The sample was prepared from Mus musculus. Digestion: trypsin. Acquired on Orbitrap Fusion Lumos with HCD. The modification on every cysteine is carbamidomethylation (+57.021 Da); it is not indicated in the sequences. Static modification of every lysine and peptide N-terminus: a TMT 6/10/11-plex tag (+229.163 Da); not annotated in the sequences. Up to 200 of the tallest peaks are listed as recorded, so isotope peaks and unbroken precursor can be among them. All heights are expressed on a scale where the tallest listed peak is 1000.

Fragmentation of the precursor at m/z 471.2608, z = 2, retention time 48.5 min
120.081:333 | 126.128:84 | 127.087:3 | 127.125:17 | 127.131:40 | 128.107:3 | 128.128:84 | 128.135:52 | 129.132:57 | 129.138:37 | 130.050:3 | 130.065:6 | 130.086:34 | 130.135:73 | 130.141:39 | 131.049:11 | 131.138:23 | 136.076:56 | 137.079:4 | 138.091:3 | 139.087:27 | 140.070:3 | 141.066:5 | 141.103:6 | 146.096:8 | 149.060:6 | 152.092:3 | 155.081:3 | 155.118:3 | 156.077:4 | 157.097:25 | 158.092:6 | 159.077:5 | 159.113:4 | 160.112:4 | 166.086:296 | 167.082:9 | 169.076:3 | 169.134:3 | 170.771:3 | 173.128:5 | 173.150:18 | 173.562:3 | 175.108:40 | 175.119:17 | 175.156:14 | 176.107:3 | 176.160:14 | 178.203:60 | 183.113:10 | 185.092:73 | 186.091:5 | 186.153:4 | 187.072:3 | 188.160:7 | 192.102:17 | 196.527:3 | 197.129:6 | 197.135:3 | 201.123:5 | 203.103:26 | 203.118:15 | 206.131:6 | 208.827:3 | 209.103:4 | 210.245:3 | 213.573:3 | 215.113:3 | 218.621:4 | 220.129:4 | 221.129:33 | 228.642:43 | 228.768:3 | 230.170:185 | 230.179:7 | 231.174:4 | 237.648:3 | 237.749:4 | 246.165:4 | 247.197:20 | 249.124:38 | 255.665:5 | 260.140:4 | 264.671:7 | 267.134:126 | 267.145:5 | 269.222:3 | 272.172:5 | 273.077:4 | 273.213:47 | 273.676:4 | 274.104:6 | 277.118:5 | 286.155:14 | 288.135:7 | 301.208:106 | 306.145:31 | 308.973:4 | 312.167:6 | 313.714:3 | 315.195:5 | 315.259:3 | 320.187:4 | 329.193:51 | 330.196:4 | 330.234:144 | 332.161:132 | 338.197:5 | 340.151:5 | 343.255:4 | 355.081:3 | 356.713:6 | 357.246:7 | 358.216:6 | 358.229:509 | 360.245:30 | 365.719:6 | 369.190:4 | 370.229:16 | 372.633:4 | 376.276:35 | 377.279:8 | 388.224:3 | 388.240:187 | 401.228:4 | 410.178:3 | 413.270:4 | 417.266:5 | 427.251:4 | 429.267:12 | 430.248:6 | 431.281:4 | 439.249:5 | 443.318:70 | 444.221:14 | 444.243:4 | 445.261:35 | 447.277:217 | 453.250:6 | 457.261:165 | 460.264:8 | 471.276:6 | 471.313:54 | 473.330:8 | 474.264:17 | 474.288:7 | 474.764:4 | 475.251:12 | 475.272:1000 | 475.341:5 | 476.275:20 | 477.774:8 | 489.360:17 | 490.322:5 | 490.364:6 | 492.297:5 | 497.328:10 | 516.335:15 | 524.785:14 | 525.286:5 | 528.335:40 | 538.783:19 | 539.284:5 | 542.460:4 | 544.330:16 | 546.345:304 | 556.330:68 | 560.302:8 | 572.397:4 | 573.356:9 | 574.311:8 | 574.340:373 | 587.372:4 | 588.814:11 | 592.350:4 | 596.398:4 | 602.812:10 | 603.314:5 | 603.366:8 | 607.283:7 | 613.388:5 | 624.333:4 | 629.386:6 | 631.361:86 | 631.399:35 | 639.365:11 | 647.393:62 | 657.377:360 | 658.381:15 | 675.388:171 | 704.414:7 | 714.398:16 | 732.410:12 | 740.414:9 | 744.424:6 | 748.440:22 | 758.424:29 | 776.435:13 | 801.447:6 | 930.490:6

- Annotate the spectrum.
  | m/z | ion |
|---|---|
| 120.081 | imm. F |
| 126.128 | reporter |
| 127.125 | reporter |
| 127.131 | reporter |
| 128.128 | reporter |
| 128.135 | reporter |
| 129.132 | reporter |
| 129.138 | reporter |
| 130.135 | reporter |
| 130.141 | reporter |
| 131.138 | reporter |
| 166.086 | y1 |
| 173.128 | int VT-CO |
| 175.108 | int TT-CO |
| 183.113 | int VT-H2O |
| 185.092 | int TT-H2O |
| 201.123 | int VT |
| 203.103 | int TT |
| 230.170 | tag ion |
| 231.174 | tag ion isotope |
| 249.124 | y2-H2O |
| 267.134 | y2 |
| 273.213 | a1 |
| 301.208 | b1 |
| 360.245 | a2 |
| 370.229 | b2-H2O |
| 388.240 | b2 |
| 447.277 | a3 |
| 457.261 | b3-H2O |
| 475.272 | b3 |
| 476.275 | b3 isotope |
| 546.345 | a4 |
| 556.330 | b4-H2O |
| 574.340 | b4 |
| 647.393 | a5 |
| 657.377 | b5-H2O |
| 658.381 | b5-H2O isotope |
| 675.388 | b5 |
| 748.440 | a6 |
| 758.424 | b6-H2O |
| 776.435 | b6 |

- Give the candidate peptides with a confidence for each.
  ASSVTTF (almost certain, 99%)

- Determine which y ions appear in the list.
  y1 and y2.